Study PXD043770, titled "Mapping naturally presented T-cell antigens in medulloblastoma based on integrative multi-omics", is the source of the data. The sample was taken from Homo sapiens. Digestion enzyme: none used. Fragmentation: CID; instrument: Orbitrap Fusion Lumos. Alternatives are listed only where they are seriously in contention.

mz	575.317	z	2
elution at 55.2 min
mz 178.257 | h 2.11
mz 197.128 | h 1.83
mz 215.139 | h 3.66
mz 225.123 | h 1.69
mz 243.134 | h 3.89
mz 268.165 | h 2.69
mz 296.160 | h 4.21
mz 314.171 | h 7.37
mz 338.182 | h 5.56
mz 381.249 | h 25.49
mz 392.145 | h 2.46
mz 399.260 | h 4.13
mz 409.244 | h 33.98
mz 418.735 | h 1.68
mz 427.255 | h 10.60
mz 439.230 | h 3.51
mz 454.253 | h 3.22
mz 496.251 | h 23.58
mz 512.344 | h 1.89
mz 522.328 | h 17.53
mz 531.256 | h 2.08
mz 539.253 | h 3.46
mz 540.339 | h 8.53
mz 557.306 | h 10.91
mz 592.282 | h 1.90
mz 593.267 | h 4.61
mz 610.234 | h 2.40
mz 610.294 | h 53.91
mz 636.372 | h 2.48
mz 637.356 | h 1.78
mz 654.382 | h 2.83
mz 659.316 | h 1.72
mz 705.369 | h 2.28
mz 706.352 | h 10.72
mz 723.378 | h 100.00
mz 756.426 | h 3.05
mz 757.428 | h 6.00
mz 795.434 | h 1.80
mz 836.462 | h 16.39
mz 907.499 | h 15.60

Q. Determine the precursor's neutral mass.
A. Taking the proton mass 1.00728 off the m/z and then multiplying by 2 gives 1148.619 Da.

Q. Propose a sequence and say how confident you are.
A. ELAILNGTYR
ID confidence: secure, 99%

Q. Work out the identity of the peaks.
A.
723.378 → y6
610.294 → y5
409.244 → b4-H2O
496.251 → y4
522.328 → b5-H2O
836.462 → y7
907.499 → y8
706.352 → y6-NH3
427.255 → b4
540.339 → b5
314.171 → b3
338.182 → y2
593.267 → y5-NH3
296.160 → b3-H2O
399.260 → a4
243.134 → b2
215.139 → a2
439.230 → y3
454.253 → y8++
654.382 → b6
636.372 → b6-H2O
705.369 → y6-H2O
592.282 → y5-H2O
512.344 → a5
637.356 → b6-NH3
225.123 → b2-H2O
418.735 → y7++

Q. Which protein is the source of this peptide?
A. KH domain-containing RNA-binding protein QKI (QKI, Q96PU8), residues 196 to 205.